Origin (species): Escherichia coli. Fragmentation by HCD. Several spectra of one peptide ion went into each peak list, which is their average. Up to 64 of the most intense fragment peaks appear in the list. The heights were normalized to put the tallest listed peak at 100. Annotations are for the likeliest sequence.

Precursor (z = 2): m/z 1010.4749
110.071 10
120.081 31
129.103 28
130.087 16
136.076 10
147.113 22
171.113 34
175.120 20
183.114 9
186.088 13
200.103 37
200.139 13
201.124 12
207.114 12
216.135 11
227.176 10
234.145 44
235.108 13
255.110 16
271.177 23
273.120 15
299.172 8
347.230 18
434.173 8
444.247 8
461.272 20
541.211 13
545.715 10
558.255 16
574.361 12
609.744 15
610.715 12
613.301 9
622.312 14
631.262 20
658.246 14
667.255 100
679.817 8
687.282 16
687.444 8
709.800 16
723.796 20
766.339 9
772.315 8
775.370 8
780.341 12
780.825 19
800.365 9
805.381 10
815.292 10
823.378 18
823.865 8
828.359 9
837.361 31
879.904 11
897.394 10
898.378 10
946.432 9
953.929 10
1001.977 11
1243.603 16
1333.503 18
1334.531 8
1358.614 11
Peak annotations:
147.113 → y1
234.145 → y2
347.230 → y3
461.272 → y4
574.361 → y5
687.444 → y6
1243.603 → y10
622.312 → y10 2+
1358.614 → y11
679.817 → y11 2+
953.929 → y17 2+
171.113 → b2
299.172 → b4
1333.503 → b12
129.103 → y1-H2O
130.087 → y1-NH3
216.135 → y2-H2O
444.247 → y4-NH3
823.378 → y7-NH3
613.301 → y10-H2O 2+
200.139 → a3
271.177 → a4
1001.977 → parent-NH3 2+
186.088 → internal-GGA
273.120 → internal-GGAS
120.081 → imm F
Peptide call: IGGASFEDFQQDLLNLSK + a potassium ion in place of a proton (+37.956 Da) (site open) - 0.99
Protein: Glutamate synthase [NADPH] large chain (gltB, P09831) | Species: Escherichia coli